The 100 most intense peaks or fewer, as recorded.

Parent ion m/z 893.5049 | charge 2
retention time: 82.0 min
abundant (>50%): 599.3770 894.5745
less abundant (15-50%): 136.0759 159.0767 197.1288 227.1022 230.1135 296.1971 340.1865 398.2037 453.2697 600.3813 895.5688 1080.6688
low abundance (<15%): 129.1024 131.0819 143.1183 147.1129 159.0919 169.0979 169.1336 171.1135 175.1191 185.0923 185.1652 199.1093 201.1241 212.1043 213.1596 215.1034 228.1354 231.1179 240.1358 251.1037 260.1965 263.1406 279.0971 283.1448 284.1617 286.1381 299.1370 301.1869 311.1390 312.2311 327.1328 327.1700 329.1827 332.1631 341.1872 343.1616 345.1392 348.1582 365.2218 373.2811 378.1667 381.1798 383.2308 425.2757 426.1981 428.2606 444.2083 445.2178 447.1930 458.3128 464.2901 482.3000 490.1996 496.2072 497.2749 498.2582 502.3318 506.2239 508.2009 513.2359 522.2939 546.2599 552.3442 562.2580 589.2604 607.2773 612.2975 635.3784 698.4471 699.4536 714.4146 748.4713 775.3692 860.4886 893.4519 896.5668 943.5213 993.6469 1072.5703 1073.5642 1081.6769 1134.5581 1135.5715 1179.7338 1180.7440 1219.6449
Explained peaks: 147.1129 -> y1, 260.1965 -> y2, 373.2811 -> y3, 599.3770 -> y5, 698.4471 -> y6, 993.6469 -> y9, 1080.6688 -> y10, 1179.7338 -> y11, 159.0767 -> b2, 230.1135 -> b3, 329.1827 -> b4, 444.2083 -> b5, 607.2773 -> b6, 129.1024 -> y1-H2O, 212.1043 -> b3-H2O, 426.1981 -> b5-H2O, 589.2604 -> b6-H2O, 775.3692 -> b8-H2O, 131.0819 -> a2, 301.1869 -> a4, 228.1354 -> internal GAV, 284.1617 -> internal SVP, 286.1381 -> internal AVD, 296.1971 -> internal VPV, 340.1865 -> internal PEI, 343.1616 -> internal GAVD, 378.1667 -> internal VDY, 383.2308 -> internal VSVP, 453.2697 -> internal PEIL, 522.2939 -> internal PVVPE, 635.3784 -> internal PVVPEI, 136.0759 -> Y immonium, 231.1179 -> b3 iso1, 341.1872 -> internal PEI iso1, 600.3813 -> y5 iso1, 699.4536 -> y6 iso1, 1081.6769 -> y10 iso1, 1180.7440 -> y11 iso1
Matches:
- TGAVDYVSVPVVPEILK | 0.99
Modified residues: none
Elemental formula: C83H136N18O25
Mass error: +1.6 ppm
Bonds covered: 12 of 16
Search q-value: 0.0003
From protein: Blue-light-activated histidine kinase (SAMN04488557_1676, A0A1I7NDD8)
Residues whose order the peaks leave open: T1-G2, V9-V11, P13-E14

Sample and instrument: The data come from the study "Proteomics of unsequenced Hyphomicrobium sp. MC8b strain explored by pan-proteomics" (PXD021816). Sample origin: Hyphomicrobium sp. MC8b. Differential label-free shotgun proteomics of the unsequenced dichloromethane-degrading bacterium Hyphomicrobium sp. MC8b grown with dichloromethane or methanol as sole carbon source (five biological replicates each in the study), searched against a pan-proteome database of 13 Hyphomicrobium genomes. The aim was to identify proteins needed for dichloromethane degradation, notably the DcmA dehalogenase. Experimental condition: strain: MC8b; material: cells; medium: mineral minimal medium; time: exponential phase; genome: PRJEB40967. The sample was digested using trypsin. MS/MS acquired on Q Exactive HF.